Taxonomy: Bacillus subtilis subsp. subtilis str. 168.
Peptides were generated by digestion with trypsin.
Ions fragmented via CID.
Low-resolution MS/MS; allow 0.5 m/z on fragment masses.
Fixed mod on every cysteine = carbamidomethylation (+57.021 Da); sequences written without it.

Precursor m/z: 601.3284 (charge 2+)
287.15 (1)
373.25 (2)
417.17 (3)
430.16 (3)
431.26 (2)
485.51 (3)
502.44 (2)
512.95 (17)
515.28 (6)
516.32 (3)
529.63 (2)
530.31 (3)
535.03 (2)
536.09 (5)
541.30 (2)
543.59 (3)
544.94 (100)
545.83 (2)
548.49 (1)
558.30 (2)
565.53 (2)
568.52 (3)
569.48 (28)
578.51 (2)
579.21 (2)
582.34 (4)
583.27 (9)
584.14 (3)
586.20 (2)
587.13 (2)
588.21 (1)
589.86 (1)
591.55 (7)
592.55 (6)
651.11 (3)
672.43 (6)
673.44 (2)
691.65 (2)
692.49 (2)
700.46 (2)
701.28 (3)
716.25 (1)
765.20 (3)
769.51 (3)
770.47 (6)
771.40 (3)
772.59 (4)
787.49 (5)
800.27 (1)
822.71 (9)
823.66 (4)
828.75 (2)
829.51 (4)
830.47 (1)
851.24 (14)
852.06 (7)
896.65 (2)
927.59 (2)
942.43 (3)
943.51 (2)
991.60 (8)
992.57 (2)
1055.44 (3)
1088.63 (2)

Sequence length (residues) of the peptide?
Length: 11 residues.

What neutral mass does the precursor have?
Computed: 1200.642 Da. Method: (m/z − 1.00728) × 2.

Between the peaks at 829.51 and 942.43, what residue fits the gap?
The gap is 112.92, which matches leucine or isoleucine (L/I), residue mass 113.08.

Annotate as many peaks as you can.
[(373.25, "y3 +ILK"), (787.49, "y7"), (991.60, "y9 +GM[+15.9949]"), (544.94, "y10^2+ +P"), (530.31, "b5"), (829.51, "b8 +GIE"), (942.43, "b9 +I"), (1055.44, "b10 +L"), (769.51, "y7-18"), (770.47, "y7-17"), (569.48, "b6-18"), (771.40, "y7-17 iso1"), (830.47, "b8 iso1"), (943.51, "b9 iso1"), (992.57, "y9 iso1")]

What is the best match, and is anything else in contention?
IPGM[+15.9949]DGIEILK - 99%

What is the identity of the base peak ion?
The peak at m/z 544.94 comes from y10^2+, that is, the last 10 residues (PGMDGIEILK), charge 2+.